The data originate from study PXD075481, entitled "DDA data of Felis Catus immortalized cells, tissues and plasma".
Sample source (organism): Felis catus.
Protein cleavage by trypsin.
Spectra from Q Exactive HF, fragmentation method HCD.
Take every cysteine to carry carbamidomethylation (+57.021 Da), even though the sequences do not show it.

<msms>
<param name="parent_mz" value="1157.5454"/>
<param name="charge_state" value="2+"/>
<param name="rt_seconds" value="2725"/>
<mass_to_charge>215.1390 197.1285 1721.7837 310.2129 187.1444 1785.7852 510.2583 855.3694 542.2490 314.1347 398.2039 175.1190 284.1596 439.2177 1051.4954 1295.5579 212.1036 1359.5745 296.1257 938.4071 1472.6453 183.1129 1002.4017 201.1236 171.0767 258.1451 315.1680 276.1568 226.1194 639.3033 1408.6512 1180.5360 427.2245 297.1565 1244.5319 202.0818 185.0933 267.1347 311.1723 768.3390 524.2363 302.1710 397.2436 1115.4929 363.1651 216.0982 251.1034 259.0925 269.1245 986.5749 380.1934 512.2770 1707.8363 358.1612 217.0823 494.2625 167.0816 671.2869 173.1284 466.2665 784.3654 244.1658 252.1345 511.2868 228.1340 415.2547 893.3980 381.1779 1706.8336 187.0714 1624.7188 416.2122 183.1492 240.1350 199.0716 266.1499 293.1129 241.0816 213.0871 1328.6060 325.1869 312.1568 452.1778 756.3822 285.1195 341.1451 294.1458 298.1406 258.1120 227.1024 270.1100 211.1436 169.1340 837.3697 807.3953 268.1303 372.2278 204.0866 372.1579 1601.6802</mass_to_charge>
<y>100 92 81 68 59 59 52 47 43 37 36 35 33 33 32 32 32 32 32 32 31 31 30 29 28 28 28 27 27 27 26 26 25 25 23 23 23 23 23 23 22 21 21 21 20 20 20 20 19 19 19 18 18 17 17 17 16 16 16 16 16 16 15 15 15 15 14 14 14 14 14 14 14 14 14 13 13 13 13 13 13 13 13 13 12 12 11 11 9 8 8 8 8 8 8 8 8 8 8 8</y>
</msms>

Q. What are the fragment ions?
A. 276.1568 y2 +EK, 439.2177 y3 +Y, 510.2583 y4 +A, 639.3033 y5 +E, 768.3390 y6 +E, 855.3694 y7 +S, 1002.4017 y8 +M[Oxidation], 1115.4929 y9 +L, 1244.5319 y10 +E, 1359.5745 y11 +D, 1472.6453 y12 +L, 1601.6802 y13 +E, 1785.7852 y15 +PS, 893.3980 y15++, 215.1390 b2 +IT, 415.2547 b4 +LS, 258.1451 y2-H2O, 837.3697 y7-H2O, 938.4071 y8-CH4SO, 1051.4954 y9-CH4SO, 1180.5360 y10-CH4SO, 1295.5579 y11-CH4SO, 671.2869 y11-H2O++, 1408.6512 y12-CH4SO, 1624.7188 y14-CH4SO, 1721.7837 y15-CH4SO, 197.1285 b2-H2O, 310.2129 b3-H2O, 397.2436 b4-H2O, 511.2868 b5-H2O, 512.2770 b5-NH3, 187.1444 a2, 284.1596 int. TLS-H2O, 296.1257 int. PSE-H2O, 297.1565 int. LSN-H2O, 302.1710 int. TLS, 314.1347 int. PSE, 315.1680 int. LSN, 358.1612 int. ELD, 416.2122 int. TLSN, 542.2490 int. PSELD

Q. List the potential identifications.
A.
#1 ITLSNPSELDELM[Oxidation]SEEAYEK [99%]